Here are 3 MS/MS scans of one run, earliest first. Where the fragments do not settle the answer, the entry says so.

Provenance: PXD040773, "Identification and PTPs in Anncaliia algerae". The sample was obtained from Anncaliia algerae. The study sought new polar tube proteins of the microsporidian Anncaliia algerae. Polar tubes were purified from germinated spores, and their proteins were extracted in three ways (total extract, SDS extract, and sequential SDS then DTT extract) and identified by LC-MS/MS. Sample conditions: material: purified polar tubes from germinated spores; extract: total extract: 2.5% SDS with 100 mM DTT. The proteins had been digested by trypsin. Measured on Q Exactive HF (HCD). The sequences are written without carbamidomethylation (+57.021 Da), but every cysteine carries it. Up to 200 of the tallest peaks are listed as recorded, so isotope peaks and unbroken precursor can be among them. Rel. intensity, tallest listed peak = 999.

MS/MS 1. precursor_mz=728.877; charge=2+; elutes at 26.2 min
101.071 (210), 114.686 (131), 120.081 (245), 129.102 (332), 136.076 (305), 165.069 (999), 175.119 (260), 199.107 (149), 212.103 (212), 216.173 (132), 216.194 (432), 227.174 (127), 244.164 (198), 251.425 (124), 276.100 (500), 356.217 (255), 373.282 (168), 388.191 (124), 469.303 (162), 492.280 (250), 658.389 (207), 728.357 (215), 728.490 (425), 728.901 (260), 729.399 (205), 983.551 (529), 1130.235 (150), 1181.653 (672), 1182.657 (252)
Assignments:
175.119,y1
658.389,y5
983.551,y8
492.280,y8²⁺
1181.653,y10
276.100,b2
212.103,b2-CH4SO
101.071,imm(Q)
1182.657,y10 13C
Peptide call: M(ox)QPTPIDLQLER
Chance of being right: 90%
Bonds covered: 4 of 11

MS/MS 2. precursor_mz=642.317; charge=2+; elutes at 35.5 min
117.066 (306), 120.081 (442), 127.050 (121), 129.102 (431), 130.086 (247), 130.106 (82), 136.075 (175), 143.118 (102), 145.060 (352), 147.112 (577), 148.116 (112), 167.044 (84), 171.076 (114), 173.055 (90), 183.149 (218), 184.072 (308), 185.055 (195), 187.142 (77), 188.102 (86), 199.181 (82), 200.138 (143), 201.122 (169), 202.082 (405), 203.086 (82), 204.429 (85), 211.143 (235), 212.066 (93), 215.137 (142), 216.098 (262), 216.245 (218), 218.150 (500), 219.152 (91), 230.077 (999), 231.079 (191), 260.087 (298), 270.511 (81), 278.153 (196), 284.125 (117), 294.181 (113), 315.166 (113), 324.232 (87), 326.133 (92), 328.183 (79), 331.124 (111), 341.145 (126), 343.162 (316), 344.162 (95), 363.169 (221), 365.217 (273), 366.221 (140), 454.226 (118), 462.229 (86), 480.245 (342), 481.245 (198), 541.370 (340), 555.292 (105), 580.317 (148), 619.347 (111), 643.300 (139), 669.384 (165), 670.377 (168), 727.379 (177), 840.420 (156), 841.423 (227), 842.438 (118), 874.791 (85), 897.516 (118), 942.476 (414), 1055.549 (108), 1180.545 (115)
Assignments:
147.112,y1
218.150,y2
365.217,y3
480.245,y4
840.420,y7
230.077,b2
343.162,b3
129.102,y1-H2O
130.086,y1-NH3
200.138,y2-H2O
201.122,y2-NH3
462.229,y4-H2O
212.066,b2-H2O
326.133,b3-NH3
202.082,a2
315.166,a3
120.081,imm(F)
130.106,y1-H2O 13C
148.116,y1 13C
203.086,a2 13C
219.152,y2 13C
231.079,b2 13C
344.162,b3 13C
366.221,y3 13C
481.245,y4 13C
Peptide call: NDLTNFVDFAK
Chance of being right: 99%
Bonds covered: 7 of 10

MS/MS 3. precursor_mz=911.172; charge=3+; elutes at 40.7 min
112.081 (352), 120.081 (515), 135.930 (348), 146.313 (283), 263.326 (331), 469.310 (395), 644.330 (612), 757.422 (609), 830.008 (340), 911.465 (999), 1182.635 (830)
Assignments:
644.330,y6
757.422,y7
1182.635,y11
469.310,b5
120.081,b3-H2O²⁺
Peptide call: AKGLVPVSTFTLFTSPNTILSEGVPR
Chance of being right: 60%